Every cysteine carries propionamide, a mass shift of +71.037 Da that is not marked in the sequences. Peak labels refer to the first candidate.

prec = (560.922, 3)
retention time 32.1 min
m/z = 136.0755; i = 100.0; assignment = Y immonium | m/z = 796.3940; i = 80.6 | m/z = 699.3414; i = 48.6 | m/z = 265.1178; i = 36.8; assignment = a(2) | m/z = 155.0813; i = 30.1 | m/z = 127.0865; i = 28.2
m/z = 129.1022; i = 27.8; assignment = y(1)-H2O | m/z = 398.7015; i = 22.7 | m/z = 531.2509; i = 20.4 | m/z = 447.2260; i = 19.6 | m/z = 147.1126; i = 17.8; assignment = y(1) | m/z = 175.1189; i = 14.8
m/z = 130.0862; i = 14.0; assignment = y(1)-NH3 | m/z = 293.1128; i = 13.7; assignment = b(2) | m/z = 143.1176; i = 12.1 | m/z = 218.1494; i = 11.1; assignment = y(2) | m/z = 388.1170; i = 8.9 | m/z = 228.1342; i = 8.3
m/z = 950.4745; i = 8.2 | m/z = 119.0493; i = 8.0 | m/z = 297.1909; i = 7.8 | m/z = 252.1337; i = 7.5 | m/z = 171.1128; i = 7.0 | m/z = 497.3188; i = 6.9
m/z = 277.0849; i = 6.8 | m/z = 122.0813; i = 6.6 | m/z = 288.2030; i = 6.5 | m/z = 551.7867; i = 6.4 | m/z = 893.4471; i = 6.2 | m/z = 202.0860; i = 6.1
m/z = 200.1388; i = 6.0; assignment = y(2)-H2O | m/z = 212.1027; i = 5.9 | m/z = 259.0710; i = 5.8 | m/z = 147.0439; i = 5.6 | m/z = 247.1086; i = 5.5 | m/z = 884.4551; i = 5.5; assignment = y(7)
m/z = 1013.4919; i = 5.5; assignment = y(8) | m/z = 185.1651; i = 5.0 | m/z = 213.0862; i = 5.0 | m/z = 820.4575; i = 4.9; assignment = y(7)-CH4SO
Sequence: YEEM[Oxidation]VEYM[Oxidation]KEVAK (confidence 0.90)
Mods: oxidation on M4 and oxidation on M8 | Molecular formula: C73H113N15O26S2 | Calculated monoisotopic mass: 1679.7423 Da | Matched intensity: 37% | Backbone bonds with an ion: 5 of 12 | From protein: 14-3-3 domain-containing protein (PANT1444_LOCUS8585, A0A7S0HLR5) | Residues: 11-23 | Neutral mass: 1679.744 Da | Order taken from the database: Y1-E2, E3-V5, Y7-V11

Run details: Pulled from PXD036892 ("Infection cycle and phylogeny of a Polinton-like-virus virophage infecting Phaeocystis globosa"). Sample details: method: Q Exactive HF. Proteins were proteolysed with trypsin. Precursor fragmentation: HCD.